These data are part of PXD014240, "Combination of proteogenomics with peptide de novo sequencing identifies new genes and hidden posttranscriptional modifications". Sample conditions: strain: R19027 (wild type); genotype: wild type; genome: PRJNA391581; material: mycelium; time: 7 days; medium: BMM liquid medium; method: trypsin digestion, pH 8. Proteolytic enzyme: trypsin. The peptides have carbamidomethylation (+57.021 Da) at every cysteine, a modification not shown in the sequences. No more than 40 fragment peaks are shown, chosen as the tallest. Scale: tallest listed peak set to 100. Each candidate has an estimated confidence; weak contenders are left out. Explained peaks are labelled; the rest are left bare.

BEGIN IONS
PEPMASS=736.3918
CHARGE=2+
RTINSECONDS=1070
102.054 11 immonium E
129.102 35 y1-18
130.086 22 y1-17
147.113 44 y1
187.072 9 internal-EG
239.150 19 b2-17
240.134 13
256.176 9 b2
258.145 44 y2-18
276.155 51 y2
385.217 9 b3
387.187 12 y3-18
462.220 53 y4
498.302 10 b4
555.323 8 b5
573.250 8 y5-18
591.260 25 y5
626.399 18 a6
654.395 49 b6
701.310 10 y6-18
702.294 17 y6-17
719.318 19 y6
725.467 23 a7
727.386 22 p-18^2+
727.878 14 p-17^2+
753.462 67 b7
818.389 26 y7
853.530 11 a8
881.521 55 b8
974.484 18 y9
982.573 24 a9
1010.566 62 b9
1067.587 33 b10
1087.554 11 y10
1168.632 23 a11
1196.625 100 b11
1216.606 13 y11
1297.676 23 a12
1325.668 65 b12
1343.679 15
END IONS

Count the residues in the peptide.
Peptide length = 13 residues.

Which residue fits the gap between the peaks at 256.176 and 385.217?
Gap: 129.041 | Match: glutamate (E) | Residue mass: 129.043

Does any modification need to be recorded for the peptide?
No, none to report.

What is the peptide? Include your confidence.
VRELGVVQEGEEK (almost certain, 99%)